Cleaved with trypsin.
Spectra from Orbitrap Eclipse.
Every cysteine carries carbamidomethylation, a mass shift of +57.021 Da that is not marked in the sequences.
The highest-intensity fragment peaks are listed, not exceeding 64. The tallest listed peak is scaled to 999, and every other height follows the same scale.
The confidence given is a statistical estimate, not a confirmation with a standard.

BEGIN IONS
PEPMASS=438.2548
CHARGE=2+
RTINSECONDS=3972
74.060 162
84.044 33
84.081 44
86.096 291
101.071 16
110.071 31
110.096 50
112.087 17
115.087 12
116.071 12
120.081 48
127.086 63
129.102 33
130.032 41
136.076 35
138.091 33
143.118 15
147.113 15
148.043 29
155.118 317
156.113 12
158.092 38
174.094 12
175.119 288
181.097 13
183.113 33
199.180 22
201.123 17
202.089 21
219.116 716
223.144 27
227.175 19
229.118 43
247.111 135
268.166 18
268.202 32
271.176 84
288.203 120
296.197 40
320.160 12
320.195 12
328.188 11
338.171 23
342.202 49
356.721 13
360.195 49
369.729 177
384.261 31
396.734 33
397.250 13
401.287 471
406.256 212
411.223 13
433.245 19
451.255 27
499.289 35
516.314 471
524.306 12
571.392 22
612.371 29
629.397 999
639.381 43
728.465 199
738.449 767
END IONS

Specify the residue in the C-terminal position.
It is arginine (R).

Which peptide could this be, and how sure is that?
* M[Oxidation]VLDLLR (secure)

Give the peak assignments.
y1 (175.119), y2 (288.203), y3 (401.287), y4 (516.314), y5 (629.397), y6 (728.465), b2 (247.111), b3 (360.195), y1-NH3 (158.092), y2-NH3 (271.176), y3-NH3 (384.261), y4-NH3 (499.289), y5-NH3 (612.371), b2-CH4SO (183.113), b3-CH4SO (296.197), b4-CH4SO (411.223), b5-CH4SO (524.306), a2 (219.116), precursor-CH4SO²⁺ (406.256), int LL-CO (199.180), int LD-CO (201.123), int LL (227.175), int LD (229.118), int VLD (328.188), int LDL (342.202), imm. L/I (86.096), imm. R-NH3 (112.087)